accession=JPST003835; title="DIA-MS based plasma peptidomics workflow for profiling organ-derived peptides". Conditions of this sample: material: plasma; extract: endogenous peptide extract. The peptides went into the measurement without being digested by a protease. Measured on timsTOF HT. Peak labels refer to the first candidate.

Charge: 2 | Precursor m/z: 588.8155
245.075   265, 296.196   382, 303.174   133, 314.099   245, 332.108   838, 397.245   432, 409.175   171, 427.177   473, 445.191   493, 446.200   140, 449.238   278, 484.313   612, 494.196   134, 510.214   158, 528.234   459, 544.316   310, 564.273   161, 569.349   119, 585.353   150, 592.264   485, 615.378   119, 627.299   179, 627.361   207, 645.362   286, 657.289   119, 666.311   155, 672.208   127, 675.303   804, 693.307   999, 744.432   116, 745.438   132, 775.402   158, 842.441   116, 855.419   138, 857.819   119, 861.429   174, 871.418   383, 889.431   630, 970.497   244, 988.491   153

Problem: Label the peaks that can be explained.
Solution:
y5	484.31
y6 +T	585.35
b2 +DE	245.08
b3 +S	332.11
b4 +L	445.19
b5 +F	592.26
b6 +T	693.31
b8 +PV	889.43
b9 +V	988.49
b3-H2O	314.10
b4-H2O	427.18
b6-H2O	675.30
b8-H2O	871.42
b9-H2O	970.50
a8	861.43
int PVV	296.20
int TPVV	397.25
int SLFT	449.24

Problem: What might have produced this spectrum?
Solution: DESLFTPVVVA 99%

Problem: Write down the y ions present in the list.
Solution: y5 and y6.

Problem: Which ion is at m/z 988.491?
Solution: m/z 988.491 is assigned as b9, that is, the first 9 residues (DESLFTPVV), charge 1+.

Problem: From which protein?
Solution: Macrophage colony-stimulating factor 1 receptor (Csf1r, P09581), residues 509 to 519.